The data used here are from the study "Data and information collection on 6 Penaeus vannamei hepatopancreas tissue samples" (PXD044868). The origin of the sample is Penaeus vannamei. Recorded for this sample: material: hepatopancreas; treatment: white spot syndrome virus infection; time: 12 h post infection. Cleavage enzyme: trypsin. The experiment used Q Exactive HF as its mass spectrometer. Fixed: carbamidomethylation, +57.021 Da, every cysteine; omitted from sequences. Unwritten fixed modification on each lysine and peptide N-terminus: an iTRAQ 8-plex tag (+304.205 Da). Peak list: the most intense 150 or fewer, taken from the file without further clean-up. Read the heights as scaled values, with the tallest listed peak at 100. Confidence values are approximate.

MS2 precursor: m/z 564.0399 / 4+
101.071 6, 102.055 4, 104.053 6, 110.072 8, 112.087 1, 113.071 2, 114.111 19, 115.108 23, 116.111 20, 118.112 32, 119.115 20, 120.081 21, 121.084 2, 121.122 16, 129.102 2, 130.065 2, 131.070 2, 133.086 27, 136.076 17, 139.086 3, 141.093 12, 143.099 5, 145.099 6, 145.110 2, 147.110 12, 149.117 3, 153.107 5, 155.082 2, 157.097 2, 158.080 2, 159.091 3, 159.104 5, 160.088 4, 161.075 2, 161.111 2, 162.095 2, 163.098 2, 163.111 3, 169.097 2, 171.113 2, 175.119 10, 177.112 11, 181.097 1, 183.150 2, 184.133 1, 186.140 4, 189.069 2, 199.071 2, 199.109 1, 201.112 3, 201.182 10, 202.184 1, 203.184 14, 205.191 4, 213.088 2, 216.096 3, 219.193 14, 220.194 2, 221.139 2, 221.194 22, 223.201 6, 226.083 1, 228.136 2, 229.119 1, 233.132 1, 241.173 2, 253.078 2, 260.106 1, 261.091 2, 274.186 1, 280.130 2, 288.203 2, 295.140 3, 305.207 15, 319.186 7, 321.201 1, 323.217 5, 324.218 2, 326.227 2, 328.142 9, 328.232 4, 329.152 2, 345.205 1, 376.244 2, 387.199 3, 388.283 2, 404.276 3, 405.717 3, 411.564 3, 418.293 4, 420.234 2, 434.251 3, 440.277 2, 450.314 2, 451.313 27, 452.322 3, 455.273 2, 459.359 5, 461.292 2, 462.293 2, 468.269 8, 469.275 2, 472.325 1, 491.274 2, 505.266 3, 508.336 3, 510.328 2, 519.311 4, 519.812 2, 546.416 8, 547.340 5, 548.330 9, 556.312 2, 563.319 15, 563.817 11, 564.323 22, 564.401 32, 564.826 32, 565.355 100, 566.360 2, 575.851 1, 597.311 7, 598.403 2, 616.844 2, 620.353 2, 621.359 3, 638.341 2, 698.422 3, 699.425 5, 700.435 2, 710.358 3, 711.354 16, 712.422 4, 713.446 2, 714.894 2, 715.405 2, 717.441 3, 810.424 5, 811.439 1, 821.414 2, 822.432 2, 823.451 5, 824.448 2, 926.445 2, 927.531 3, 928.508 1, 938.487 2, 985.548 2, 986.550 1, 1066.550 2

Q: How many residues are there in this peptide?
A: Length: 14 residues.

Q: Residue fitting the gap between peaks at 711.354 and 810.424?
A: The residue mass of valine (V) is 99.068, which matches the gap of 99.070.

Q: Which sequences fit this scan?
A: YENVQAGMESQFNK - 0.99

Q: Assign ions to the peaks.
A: immonium Q (101.071), immonium E (102.055), immonium M (104.053), tag reporter (114.111), tag reporter (115.108), tag reporter (116.111), tag reporter (118.112), tag reporter (119.115), tag reporter (121.122), immonium Y (136.076), tag ion (305.207), a1 (440.277), y1 (451.313), b1 (468.269), b1+i (469.275), y2-17 (548.330), b2 (597.311), b3 (711.354), y3 (712.422), b4 (810.424), y4-17 (823.451), y4-17+i (824.448), b5 (938.487), b7 (1066.550)

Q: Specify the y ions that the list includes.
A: y1 and y3.